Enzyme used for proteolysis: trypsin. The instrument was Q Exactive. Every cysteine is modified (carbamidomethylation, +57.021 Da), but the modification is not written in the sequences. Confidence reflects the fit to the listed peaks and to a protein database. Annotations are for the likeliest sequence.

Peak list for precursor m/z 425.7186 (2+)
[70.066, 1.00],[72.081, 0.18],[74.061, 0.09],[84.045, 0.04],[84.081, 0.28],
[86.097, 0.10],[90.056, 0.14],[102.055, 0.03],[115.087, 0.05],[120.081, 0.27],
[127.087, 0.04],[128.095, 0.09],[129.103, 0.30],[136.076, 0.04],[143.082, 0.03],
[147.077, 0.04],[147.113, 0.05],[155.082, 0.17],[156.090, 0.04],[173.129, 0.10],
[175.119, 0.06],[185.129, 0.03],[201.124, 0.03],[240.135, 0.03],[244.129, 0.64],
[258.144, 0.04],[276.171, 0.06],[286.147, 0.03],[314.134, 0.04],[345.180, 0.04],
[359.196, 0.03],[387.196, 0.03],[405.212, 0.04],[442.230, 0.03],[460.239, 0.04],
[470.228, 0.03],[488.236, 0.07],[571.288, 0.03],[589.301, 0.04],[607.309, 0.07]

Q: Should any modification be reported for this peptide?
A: No, none.

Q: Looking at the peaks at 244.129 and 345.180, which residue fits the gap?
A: The gap amounts to 101.051; the matching residue is threonine (T) at residue mass 101.048.

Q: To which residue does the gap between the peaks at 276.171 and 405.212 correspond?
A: A gap of 129.041 fits glutamate (E), residue mass 129.043.

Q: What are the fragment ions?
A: 90.06 [y1] | 147.08 [y2] | 244.13 [y3] | 345.18 [y4] | 276.17 [b2] | 405.21 [b3] | 607.31 [b5] | 589.30 [b5-H2O] | 127.09 [internal PG-CO] | 155.08 [internal PG] | 240.14 [internal KE-H2O] | 258.14 [internal KE] | 359.20 [internal KET] | 460.24 [internal KETT] | 70.07 [immonium P] | 74.06 [immonium T] | 84.05 [immonium E-H2O] | 84.08 [immonium K-NH3] | 102.06 [immonium E] | 120.08 [immonium F]

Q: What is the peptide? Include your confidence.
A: FKETTPGA (almost certain)

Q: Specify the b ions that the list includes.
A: b2, b3 and b5.